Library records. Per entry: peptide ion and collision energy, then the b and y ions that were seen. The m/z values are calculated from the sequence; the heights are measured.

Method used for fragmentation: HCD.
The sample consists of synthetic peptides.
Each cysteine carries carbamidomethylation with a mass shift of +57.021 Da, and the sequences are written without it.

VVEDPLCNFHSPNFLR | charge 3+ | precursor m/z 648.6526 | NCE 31
175.1190   105 "y(1)"
199.1441   350 "b(2)"
288.2030   15 "y(2)"
328.1867   20 "b(3)"
566.2883   24 "y(9)++"
646.3036   86 "y(10)++"
646.3671   174 "y(5)"
702.8457   75 "y(11)++"
733.3992   315 "y(6)"
751.3721   999 "y(12)++"
808.8856   159 "y(13)++"
870.4581   250 "y(7)"
873.4069   300 "y(14)++"
922.9410   77 "y(15)++"
1017.5265   87 "y(8)"
1131.5695   112 "y(9)"
1291.6001   106 "y(10)"
1404.6841   24 "y(11)"

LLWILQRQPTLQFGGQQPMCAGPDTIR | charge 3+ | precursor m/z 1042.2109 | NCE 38
175.1190   345 "y(1)"
227.1754   278 "b(2)"
288.2030   80 "y(2)"
389.2507   683 "y(3)"
413.2547   521 "b(3)"
504.2776   35 "y(4)"
526.3388   162 "b(4)"
601.3304   189 "y(5)"
639.4229   65 "b(5)"
658.3519   417 "y(6)"
729.3890   290 "y(7)"
819.4799   32 "b(13)++"
889.4196   284 "y(8)"
923.5825   221 "b(7)"
1020.4601   143 "y(9)"
1051.6411   199 "b(8)"
1117.5128   999 "y(10)"
1245.5714   123 "y(11)"
1249.7416   45 "b(10)"
1300.1470   28 "y(23)++"
1362.8256   64 "b(11)"
1373.6300   27 "y(12)"
1430.6515   53 "y(13)"
1487.6730   117 "y(14)"
1490.8842   61 "b(12)"
1634.7413   66 "y(15)"

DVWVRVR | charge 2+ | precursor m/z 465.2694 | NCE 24
175.1190   171 "y(1)"
215.1026   71 "b(2)"
265.1821   16 "y(4)++"
274.1874   36 "y(2)"
358.2217   194 "y(5)++"
401.1819   56 "b(3)"
407.7560   999 "y(6)++"
430.2885   33 "y(3)"
500.2504   8 "b(4)"
529.3569   68 "y(4)"
656.3515   50 "b(5)"
715.4362   76 "y(5)"
755.4199   99 "b(6)"

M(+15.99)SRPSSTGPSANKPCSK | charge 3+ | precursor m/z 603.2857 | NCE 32
147.1128   62 "y(1)"
367.1867   148 "y(6)++"
491.2282   713 "y(4)"
494.7477   754 "y(9)++"
523.2584   367 "y(10)++"
619.3232   200 "y(5)"
662.2927   186 "b(6)"
733.3661   336 "y(6)"
763.3403   322 "b(7)"
804.4033   283 "y(7)"
820.3618   999 "b(8)"
891.4353   542 "y(8)"
988.4880   272 "y(9)"
1004.4466   134 "b(10)"

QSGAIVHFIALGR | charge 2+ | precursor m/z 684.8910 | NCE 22
175.1190   148 "y(1)"
216.0979   169 "b(2)"
232.1404   221 "y(2)"
273.1194   93 "b(3)"
344.1565   343 "b(4)"
345.2245   104 "y(3)"
407.2401   112 "y(7)++"
416.2616   305 "y(4)"
456.7743   126 "y(8)++"
457.2405   398 "b(5)"
513.3163   231 "y(9)++"
529.3456   232 "y(5)"
548.8349   81 "y(10)++"
556.3090   233 "b(6)"
577.3456   544 "y(11)++"
620.8617   281 "y(12)++"
693.3679   271 "b(7)"
813.4730   999 "y(7)"
840.4363   196 "b(8)"
912.5414   900 "y(8)"
953.5203   128 "b(9)"
1024.5575   41 "b(10)"
1025.6255   250 "y(9)"
1096.6626   46 "y(10)"
1137.6415   102 "b(11)"
1153.6841   158 "y(11)"

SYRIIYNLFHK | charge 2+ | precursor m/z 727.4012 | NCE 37
147.1128   526 "y(1)"
251.1026   111 "b(2)"
284.1717   839 "y(2)"
407.2037   182 "b(3)"
431.2401   155 "y(3)"
633.3719   120 "b(5)"
796.4352   157 "b(6)"
910.4781   999 "b(7)"
1023.5622   670 "b(8)"
1170.6306   718 "b(9)"

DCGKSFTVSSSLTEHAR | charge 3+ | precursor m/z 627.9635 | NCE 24
175.1190   150 "y(1)"
276.0649   162 "b(2)"
307.1562   86 "y(5)++"
363.6983   76 "y(6)++"
383.2150   160 "y(3)"
407.2143   81 "y(7)++"
450.7303   118 "y(8)++"
491.7186   90 "b(9)++"
494.2463   316 "y(9)++"
512.2576   216 "y(4)"
543.7805   90 "y(10)++"
594.3044   75 "y(11)++"
613.3052   999 "y(5)"
667.8386   87 "y(12)++"
685.8165   80 "b(13)++"
711.3546   219 "y(13)++"
796.3294   189 "b(7)"
803.9128   395 "y(15)++"
813.4213   275 "y(7)"
818.8672   213 "b(15)++"
883.9282   82 "y(16)++"
895.3978   209 "b(8)"
900.4534   210 "y(8)"
982.4299   73 "b(9)"
987.4854   211 "y(9)"

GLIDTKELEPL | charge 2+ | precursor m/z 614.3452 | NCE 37
132.1019   38 "y(1)"
171.1128   63 "b(2)"
229.1547   999 "y(2)"
284.1969   32 "b(3)"
399.2238   31 "b(4)"
500.2715   95 "b(5)"
728.4189   11 "y(6)"
757.4091   89 "b(7)"
870.4931   47 "b(8)"
944.4935   17 "y(8)"
999.5357   50 "b(9)"